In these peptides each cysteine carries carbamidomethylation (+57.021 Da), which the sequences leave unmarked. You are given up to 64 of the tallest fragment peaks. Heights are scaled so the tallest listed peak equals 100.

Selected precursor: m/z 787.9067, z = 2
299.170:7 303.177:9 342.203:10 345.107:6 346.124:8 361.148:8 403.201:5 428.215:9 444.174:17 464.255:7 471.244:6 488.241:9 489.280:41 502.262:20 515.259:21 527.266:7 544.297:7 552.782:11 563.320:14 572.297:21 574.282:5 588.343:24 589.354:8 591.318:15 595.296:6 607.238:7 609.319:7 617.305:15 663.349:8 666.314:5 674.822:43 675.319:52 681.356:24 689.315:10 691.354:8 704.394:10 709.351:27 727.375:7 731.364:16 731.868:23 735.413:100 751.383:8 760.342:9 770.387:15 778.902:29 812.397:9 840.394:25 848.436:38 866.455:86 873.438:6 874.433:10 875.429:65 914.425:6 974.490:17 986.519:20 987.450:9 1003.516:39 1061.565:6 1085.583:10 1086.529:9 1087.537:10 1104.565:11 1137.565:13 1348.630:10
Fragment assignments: 489.28 y4+; 588.34 y5+ +V; 735.41 y6+ +F; 866.46 y7+ +M; 1003.52 y8+ +H; 502.26 y8++; 1104.57 y9+ +T; 552.78 y9++; 617.31 y10++ +E; 1348.63 y11+ +D; 674.82 y11++; 731.36 y12++ +I; 342.20 b3+ +LID; 471.24 b4+ +E; 572.30 b5+ +T; 709.35 b6+ +H; 840.39 b7+ +M; 987.45 b8+ +F; 1086.53 b9+ +V; 848.44 y7-H2O+; 1087.54 y9-NH3+; 666.31 y11-NH3++; 691.35 b6-H2O+; 544.30 a5+; 681.36 a6+; 812.40 a7+; 778.90 prec-H2O++; 346.12 int. DET; 675.32 y11++ iso1; 731.87 y12++ iso1
Leading candidate: LIDETHMFVSINR, 99%
Modifications: none
Formula: C69H111N19O21S
Calculated mass: 1573.7923 Da
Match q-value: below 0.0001
From protein: Tryptophan 2,3-dioxygenase (BJG266_LOCUS35067, A0A813U5I6)
Residues: 128-140
Measured neutral mass: 1573.799 Da
Residues the ladder does not order: S10-R13

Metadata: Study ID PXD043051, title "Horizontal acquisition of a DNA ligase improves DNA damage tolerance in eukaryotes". Species sampled: Adineta vaga. The sample: material: whole animal soluble protein extract. The peptides result from digestion with trypsin. The peptides were measured on timsTOF Pro.